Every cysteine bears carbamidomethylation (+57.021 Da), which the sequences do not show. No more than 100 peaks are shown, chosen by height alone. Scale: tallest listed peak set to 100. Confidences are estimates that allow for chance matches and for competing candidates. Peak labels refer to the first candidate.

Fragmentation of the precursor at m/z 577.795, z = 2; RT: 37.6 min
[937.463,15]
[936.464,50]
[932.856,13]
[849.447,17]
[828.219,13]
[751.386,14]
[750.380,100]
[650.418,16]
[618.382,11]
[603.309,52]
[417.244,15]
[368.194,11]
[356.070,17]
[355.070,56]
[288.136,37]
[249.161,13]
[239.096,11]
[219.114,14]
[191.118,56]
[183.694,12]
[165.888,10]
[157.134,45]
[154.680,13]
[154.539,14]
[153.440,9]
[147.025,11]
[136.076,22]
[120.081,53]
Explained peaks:
| m/z | ion |
|---|---|
| 417.244 | y(3) +IER |
| 603.309 | y(5) +GE |
| 750.380 | y(6) +F |
| 849.447 | y(7) +V |
| 936.464 | y(8) +S |
| 219.114 | b(2) +AF |
| 288.136 | b(3)-H2O |
| 191.118 | a(2) |
| 120.081 | imm(F) |
| 751.386 | y(6) 13C |
| 937.463 | y(8) 13C |
Shortlist: {"AFSVFGEIER": "very strong"}
Theoretical neutral mass: 1153.5768 Da
Backbone bonds with an ion: 5 of 9
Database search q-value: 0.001
Source protein: RRM domain-containing protein (ANN_11334, A0ABQ8T4Q6)
Position in protein: 124-133
Taxon: Periplaneta americana
Measured neutral mass: 1153.575 Da

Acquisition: The sample was taken from Periplaneta americana. Sample conditions: material: brain tissue; treatment: commercial pesticide (Laxman Rekha). The peptides come from proteins digested with trypsin. Precursors were fragmented using HCD; instrument: Q Exactive.